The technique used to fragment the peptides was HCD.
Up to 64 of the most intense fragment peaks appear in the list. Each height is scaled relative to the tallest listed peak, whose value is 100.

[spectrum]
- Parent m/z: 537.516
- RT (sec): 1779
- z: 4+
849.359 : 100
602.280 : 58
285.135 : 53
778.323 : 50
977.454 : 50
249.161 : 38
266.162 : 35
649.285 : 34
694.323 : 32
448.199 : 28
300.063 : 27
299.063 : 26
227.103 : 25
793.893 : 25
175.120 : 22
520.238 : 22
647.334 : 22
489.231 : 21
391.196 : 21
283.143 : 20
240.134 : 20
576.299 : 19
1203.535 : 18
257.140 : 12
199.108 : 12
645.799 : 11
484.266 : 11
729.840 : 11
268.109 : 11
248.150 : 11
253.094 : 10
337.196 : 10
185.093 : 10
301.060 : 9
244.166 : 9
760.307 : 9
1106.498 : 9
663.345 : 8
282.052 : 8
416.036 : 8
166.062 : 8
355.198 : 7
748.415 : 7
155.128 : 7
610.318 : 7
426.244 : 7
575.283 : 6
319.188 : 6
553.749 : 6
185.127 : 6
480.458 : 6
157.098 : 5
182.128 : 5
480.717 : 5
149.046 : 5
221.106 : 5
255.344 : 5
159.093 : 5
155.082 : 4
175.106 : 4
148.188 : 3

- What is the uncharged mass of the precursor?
  2146.035 Da = 4 × (m/z − 1.00728).

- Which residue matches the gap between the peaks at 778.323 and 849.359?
  Gap of 71.036 observed, consistent with residue mass 71.037 for alanine (A).

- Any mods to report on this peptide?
  No, there is none to report.

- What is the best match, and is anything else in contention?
  IYFHKAPSPEKAEEESER
Estimated confidence: 0.99

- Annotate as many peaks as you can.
  int(PS-CO) at 157.098; y1 at 175.120; int(PS) at 185.093; int(PE-CO) at 199.108; int(PE) at 227.103; a2 at 249.161; int(FH-CO) at 257.140; int(HK) at 266.162; int(FH) at 285.135; int(HKA) at 337.196; int(PEK) at 355.198; y3 at 391.196; int(YFH) at 448.199; y8-NH3^2 at 480.717; int(FHKA) at 484.266; y8^2 at 489.231; y4 at 520.238; y9^2 at 553.749; y15^3 at 575.283; int(YFHK) at 576.299; y10^2 at 602.280; int(PSPEKA) at 610.318; y11^2 at 645.799; y5 at 649.285; y12^2 at 694.323; y13^2 at 729.840; y6-H2O at 760.307; y6 at 778.323; y14^2 at 793.893; y7 at 849.359; y8 at 977.454; y9 at 1106.498